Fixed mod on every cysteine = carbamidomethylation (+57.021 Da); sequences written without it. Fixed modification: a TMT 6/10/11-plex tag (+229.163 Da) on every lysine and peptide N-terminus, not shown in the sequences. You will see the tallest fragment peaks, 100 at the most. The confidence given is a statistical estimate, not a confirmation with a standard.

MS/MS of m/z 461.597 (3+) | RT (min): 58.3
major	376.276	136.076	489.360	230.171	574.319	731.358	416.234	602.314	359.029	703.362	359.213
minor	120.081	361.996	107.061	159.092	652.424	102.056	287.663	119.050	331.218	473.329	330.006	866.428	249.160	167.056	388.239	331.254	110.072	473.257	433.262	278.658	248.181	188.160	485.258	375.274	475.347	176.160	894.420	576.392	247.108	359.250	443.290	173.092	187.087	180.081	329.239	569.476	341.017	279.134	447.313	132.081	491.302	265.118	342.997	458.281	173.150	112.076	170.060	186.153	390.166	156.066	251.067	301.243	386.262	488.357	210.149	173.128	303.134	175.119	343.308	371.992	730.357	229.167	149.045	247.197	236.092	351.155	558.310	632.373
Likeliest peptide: EGWEYLK (firm, 99%)
Chemical formula: C60[13C]8H101N11[15N]2O17
Monoisotopic mass: 1381.7647 Da
Backbone bonds with an ion: 6 of 6
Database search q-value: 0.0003
From protein: MICOS complex subunit MIC13 (Micos13, Q8R404)
Taxon: Mus musculus
Precursor neutral mass: 1381.769 Da
Identified fragments:
376.276,y1 +K
489.360,y2 +L
652.424,y3 +Y
359.213,b1 +E
416.234,b2 +G
602.314,b3 +W
731.358,b4 +E
894.420,b5 +Y
359.250,y1-NH3
331.218,a1
388.239,a2
574.319,a3
703.362,a4
866.428,a5
102.056,immonium E
136.076,immonium Y
159.092,immonium W
230.171,tag ion

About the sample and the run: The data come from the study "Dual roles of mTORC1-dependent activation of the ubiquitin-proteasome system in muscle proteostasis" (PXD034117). Sample organism: Mus musculus. Sample conditions: material: skeletal muscle. Protease for the digest: trypsin. Analysis was carried out on Q Exactive HF.